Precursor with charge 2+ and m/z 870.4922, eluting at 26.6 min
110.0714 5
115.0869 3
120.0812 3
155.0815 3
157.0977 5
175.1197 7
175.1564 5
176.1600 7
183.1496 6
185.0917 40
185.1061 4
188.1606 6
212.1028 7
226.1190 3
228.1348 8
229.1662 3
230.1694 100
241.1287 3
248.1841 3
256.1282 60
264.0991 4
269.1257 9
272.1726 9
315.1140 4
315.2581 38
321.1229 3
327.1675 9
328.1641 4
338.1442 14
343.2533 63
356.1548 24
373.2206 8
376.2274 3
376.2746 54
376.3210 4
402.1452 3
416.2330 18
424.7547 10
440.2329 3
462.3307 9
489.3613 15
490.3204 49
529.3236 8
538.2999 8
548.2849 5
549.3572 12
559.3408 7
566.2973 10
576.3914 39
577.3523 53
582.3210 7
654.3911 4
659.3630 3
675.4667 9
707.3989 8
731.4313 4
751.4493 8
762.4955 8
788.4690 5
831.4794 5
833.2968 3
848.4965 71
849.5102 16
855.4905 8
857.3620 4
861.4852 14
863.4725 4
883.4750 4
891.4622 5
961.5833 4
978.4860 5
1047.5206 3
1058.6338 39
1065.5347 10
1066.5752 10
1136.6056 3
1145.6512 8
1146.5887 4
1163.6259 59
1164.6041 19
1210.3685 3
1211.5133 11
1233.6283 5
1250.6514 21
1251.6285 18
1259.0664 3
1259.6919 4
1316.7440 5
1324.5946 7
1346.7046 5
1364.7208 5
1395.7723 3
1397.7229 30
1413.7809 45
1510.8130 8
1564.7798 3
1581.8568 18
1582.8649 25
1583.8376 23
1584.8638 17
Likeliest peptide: (tmt)-IFSPGC(cam)SSVSIK(tmt)
Chance of being right: 0.99
Monoisotopic mass: 1738.9693 Da | Backbone bonds with an ion: 11 of 11 | Protein match: Poly [ADP-ribose] polymerase (PARP4, A0A8V0XGA9) | Location: 1063-1074 | Protein's organism: Gallus gallus | Precursor neutral mass: 1738.970 Da | Order taken from the database: none
What each peak is: 120.0812 = imm(F), 155.0815 = internal PG, 157.0977 = internal SP-CO, 185.0917 = internal SP, 230.1694 = cleaved tag, 315.1140 = internal PGC(cam), 315.2581 = a1, 343.2533 = b1, 376.2746 = y1, 402.1452 = internal SPGC(cam), 462.3307 = a2, 489.3613 = y2, 490.3204 = b2, 549.3572 = a3, 559.3408 = b3-H2O, 576.3914 = y3, 577.3523 = b3, 582.3210 = y9^2, 675.4667 = y4, 731.4313 = b5, 762.4955 = y5, 849.5102 = y6, 861.4852 = prec-H2O^2, 891.4622 = b6, 978.4860 = b7, 1047.5206 = b8-H2O, 1065.5347 = b8, 1066.5752 = y8, 1146.5887 = b9-H2O, 1163.6259 = y9, 1164.6041 = b9, 1233.6283 = b10-H2O, 1250.6514 = y10, 1251.6285 = b10, 1346.7046 = b11-H2O, 1364.7208 = b11, 1397.7229 = y11

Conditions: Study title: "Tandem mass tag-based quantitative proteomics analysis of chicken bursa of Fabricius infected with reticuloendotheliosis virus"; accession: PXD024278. The sample was taken from Gallus gallus. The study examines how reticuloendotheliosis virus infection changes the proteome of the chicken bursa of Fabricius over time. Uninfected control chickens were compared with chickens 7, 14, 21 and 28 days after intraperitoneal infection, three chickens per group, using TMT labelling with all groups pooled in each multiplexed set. Sample details: strain: specific-pathogen-free chicken; material: bursa of Fabricius; fraction: 5. Proteolytic enzyme: trypsin. Instrument and fragmentation method: Q Exactive Plus, HCD.